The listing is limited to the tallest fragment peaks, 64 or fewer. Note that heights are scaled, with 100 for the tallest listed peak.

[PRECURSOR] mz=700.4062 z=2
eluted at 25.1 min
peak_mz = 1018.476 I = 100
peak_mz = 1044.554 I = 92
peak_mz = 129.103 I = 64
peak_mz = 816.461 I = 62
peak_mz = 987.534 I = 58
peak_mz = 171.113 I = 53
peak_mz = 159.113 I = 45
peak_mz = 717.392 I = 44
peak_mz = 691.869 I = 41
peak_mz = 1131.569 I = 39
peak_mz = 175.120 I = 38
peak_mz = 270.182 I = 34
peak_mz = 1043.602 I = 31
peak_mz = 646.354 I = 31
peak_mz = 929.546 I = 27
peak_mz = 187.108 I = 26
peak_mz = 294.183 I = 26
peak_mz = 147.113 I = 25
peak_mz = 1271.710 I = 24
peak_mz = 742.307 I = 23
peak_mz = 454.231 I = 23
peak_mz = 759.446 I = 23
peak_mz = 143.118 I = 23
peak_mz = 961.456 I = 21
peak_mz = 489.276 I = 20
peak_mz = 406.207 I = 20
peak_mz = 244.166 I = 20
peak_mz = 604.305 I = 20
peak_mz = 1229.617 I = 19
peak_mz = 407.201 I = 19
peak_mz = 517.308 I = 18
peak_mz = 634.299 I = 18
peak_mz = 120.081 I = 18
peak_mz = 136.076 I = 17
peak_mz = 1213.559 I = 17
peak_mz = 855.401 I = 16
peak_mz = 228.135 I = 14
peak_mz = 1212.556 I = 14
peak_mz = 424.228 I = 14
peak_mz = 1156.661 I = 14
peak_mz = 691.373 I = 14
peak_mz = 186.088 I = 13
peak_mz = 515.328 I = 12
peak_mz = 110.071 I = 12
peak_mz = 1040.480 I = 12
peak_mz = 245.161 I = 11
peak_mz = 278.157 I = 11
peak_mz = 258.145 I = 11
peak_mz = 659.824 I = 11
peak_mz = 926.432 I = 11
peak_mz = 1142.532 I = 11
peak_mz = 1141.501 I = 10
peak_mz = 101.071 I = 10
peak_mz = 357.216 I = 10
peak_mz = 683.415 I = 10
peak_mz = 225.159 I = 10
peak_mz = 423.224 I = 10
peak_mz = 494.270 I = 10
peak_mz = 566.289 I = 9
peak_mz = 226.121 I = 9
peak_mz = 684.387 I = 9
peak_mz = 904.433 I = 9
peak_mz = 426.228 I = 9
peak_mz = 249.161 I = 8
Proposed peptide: KDLNLVLDTNVR
Match confidence: 0.90
Elemental formula: C60H106N18O20
Theoretical neutral mass: 1398.7831 Da
Share of listed intensity explained: 22%
Cleavages seen: 9 of 11
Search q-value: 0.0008
Protein match: DNA phosphorothioation-dependent restriction protein DptH (SAMN02745219_01086, A0A1M6E0T0)
Neutral mass: 1398.798 Da
Specificity: one end was not made by the enzyme
Order not shown by the fragments: T9-V11
Explained peaks: 175.120 -> y1 | 226.121 -> b2-H2O | 357.216 -> b3 | 454.231 -> b4-NH3 | 489.276 -> y4 | 604.305 -> y5 | 683.415 -> b6 | 717.392 -> y6 | 816.461 -> y7 | 929.546 -> y8 | 1043.602 -> y9 | 1156.661 -> y10 | 1271.710 -> y11

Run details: Organism(s): Desulfofundulus sp. TPOSR. Experimental condition: strain: TPOSR (DSM 110707); genome: GCF_011393055.1; material: cells; treatment: lactate (20 mM) as electron donor; time: mid-exponential phase. The enzyme used for digestion was trypsin. Instrument = Orbitrap Exploris 480; fragmentation = HCD.